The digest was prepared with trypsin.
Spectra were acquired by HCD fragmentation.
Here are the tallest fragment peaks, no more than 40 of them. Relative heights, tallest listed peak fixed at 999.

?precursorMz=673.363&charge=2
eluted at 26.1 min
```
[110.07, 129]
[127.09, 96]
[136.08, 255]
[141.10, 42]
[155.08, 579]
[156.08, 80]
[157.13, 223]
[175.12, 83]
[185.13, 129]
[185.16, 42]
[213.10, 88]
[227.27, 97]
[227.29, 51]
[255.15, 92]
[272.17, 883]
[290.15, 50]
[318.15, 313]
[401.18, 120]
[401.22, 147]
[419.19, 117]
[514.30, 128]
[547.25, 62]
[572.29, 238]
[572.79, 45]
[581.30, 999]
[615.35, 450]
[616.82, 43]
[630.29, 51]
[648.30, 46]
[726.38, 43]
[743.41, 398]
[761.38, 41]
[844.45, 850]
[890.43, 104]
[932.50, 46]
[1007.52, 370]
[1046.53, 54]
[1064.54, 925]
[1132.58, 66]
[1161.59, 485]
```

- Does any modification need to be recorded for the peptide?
  No reportable modification.

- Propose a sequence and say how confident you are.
  LAPGYTQTLEPR [almost certain, 99%]

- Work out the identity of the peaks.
  127.09 → internal PG-CO
136.08 → imm(Y)
155.08 → internal PG
157.13 → a(2)
175.12 → y(1)
185.13 → b(2)
255.15 → y(2)-NH3
272.17 → y(2)
318.15 → internal PGY
401.22 → y(3)
419.19 → internal PGYT
514.30 → y(4)
547.25 → internal PGYTQ
572.29 → y(10)-H2O++
572.79 → y(10)-NH3++
581.30 → y(10)++
615.35 → y(5)
616.82 → y(11)++
648.30 → internal PGYTQT
726.38 → y(6)-NH3
743.41 → y(6)
844.45 → y(7)
1007.52 → y(8)
1046.53 → y(9)-H2O
1064.54 → y(9)
1161.59 → y(10)